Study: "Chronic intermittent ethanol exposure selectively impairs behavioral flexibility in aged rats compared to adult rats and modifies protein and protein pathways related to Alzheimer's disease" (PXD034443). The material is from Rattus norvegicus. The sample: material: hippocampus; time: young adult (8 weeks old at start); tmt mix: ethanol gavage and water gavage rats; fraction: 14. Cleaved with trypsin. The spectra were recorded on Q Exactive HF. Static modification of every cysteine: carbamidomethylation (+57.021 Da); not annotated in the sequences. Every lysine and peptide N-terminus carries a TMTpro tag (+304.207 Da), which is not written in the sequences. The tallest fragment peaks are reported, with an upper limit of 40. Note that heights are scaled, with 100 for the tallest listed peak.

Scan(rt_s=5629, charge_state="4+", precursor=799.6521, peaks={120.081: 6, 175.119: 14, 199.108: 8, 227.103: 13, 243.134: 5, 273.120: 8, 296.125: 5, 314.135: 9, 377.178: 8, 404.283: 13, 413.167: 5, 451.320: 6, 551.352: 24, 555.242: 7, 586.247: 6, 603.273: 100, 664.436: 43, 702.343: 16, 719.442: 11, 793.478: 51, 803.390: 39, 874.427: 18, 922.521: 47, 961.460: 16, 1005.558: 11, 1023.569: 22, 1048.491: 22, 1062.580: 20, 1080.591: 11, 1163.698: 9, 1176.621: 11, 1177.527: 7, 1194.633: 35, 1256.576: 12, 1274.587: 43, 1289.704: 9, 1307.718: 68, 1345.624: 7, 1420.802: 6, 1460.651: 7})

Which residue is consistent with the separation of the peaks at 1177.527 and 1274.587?
It works out to 97.060, which fits proline (P) (residue mass 97.053).

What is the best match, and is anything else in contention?
VFIEETGNLIESVDAPESSATVPESDR
Posterior probability: 0.99

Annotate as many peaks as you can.
120.081 Imm-F
175.119 y1
199.108 PE-CO internal
227.103 PE internal
243.134 IE internal
273.120 y2-NH3
296.125 PES-H2O internal
314.135 PES internal
377.178 y3
404.283 b1
413.167 DAPE internal
551.352 b2
586.247 y5-NH3
603.273 y5
664.436 b3
702.343 y6
793.478 b4
803.390 y7
874.427 y8
922.521 b5
961.460 y9
1005.558 b6-H2O
1023.569 b6
1048.491 y10
1062.580 b7-H2O
1080.591 b7
1176.621 b8-H2O
1177.527 y11
1194.633 b8
1256.576 y12-H2O
1274.587 y12
1289.704 b9-H2O
1307.718 b9
1345.624 y13
1420.802 b10
1460.651 y14

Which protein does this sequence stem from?
RNA polymerase II-associated protein 3 (Rpap3, Q68FQ7), residues 434 to 460; it is shared, with other genes numbering 1.

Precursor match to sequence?
From the calculated m/z, 799.6521, an error of 0.0 ppm follows.

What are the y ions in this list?
y1, y3, y5, y6, y7, y8, y9, y10, y11, y12, y13 and y14.